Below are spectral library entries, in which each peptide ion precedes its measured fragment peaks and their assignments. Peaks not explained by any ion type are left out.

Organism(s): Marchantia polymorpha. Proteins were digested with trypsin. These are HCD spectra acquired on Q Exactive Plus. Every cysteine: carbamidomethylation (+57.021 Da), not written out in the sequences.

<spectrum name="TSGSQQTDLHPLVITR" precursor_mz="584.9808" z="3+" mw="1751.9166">
<mz>698.455 161.092 189.087 782.926 110.072 638.358 582.841 702.388 835.513 646.868 637.863 349.732 101.071 389.250 171.076 228.098 251.150 145.061 175.119 418.261 488.319 754.414 1164.661 474.799 948.600 1063.623 701.893 216.098 826.439 774.419 710.896 601.400 532.314 276.166 211.144 183.149 117.066 579.307</mz>
<intensity>1.00 0.53 0.33 0.30 0.29 0.26 0.22 0.22 0.19 0.19 0.17 0.15 0.15 0.14 0.14 0.13 0.13 0.13 0.12 0.12 0.11 0.11 0.09 0.08 0.08 0.08 0.07 0.07 0.06 0.06 0.06 0.06 0.06 0.05 0.05 0.05 0.04 0.04</intensity>
<label>"y(6)" "a(2)" "b(2)" "y(14)^2" "imm H" "y(11)-NH3^2" "y(10)^2" "y(12)-NH3^2" "y(7)" "y(11)^2" "y(11)-H2O^2" "y(6)^2" "imm Q" "y(3)" "b(2)-H2O" "b(3)-H2O" "int. LH" "int. SG" "y(1)" "y(7)^2" "y(4)" "y(13)^2" "y(10)" "y(8)^2" "y(8)" "y(9)" "y(12)-H2O^2" "int. SQ" "y(15)^2" "y(14)-NH3^2" "y(12)^2" "y(5)" "y(9)^2" "y(2)" "int. PL" "int. PL-CO" "int. SG-CO" "p-NH3^3"</label>
</spectrum>
Est. probability: 99%